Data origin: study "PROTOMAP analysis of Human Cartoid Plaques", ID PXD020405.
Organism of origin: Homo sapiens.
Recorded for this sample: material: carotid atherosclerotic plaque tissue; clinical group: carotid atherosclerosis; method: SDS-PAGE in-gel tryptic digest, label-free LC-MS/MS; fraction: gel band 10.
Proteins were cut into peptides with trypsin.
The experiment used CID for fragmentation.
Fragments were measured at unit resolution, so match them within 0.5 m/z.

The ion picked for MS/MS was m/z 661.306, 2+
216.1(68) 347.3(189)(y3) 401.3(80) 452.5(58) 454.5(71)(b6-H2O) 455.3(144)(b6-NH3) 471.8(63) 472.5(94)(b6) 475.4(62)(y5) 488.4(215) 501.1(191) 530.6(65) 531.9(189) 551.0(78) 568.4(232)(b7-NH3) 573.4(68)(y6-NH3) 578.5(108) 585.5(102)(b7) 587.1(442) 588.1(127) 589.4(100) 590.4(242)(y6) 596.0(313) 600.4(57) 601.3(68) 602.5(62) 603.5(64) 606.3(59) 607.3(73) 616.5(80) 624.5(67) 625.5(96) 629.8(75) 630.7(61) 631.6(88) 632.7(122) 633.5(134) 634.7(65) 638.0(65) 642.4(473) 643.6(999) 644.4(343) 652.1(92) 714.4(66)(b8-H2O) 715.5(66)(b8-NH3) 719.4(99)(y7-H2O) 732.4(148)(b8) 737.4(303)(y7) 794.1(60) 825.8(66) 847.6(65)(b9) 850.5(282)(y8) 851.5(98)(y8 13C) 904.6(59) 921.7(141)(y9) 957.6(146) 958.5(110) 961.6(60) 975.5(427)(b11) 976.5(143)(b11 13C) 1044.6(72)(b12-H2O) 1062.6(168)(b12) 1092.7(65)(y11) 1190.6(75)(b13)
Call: GTAGNALM(ox)DGASQL
Probability correct: 99%
Alternative assignments: none close
Elemental formula: C52H88N16O22S
Monoisotopic mass: 1320.5980 Da
Cleavages seen: 9 of 13
Precursor neutral mass: 1320.597 Da
Cleavage: one end was not made by the enzyme
Order taken from the database: G1-A3, G4-N5, G10-A11